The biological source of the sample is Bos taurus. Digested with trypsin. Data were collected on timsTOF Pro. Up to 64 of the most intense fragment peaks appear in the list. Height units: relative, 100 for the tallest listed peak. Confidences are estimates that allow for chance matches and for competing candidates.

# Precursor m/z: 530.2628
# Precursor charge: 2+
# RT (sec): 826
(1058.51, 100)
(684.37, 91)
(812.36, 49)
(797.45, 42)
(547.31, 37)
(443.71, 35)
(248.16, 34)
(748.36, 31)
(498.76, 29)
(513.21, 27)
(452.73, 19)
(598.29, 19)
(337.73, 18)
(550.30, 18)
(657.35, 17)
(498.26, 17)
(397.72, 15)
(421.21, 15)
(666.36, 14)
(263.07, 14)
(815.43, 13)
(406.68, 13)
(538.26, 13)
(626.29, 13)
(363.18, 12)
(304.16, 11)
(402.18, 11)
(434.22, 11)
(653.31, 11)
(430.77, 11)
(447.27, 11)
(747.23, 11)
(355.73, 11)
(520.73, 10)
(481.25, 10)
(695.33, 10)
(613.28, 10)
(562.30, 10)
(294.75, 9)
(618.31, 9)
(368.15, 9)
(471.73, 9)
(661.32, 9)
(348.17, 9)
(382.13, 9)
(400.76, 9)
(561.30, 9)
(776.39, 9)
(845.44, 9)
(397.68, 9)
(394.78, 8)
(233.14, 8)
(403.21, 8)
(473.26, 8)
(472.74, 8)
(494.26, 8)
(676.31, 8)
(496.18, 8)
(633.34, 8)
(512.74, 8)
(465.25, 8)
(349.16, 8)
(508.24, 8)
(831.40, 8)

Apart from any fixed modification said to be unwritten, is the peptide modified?
Yes. To be listed: oxidation on M2.

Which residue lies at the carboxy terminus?
Lysine, symbol K.

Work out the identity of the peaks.
| m/z | ion |
|---|---|
| 248.16 | y2 |
| 263.07 | b2 |
| 349.16 | b6²⁺ |
| 363.18 | y3 |
| 397.68 | b7-H2O²⁺ |
| 406.68 | b7²⁺ |
| 434.22 | y4 |
| 472.74 | y8²⁺ |
| 513.21 | b4 |
| 547.31 | y5 |
| 562.30 | b5-CH4SO |
| 598.29 | a5 |
| 626.29 | b5 |
| 666.36 | y6-H2O |
| 684.37 | y6 |
| 748.36 | b7-CH4SO |
| 797.45 | y7 |
| 812.36 | b7 |

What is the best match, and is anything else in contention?
DM[+15.9949]IHIADTK - 0.90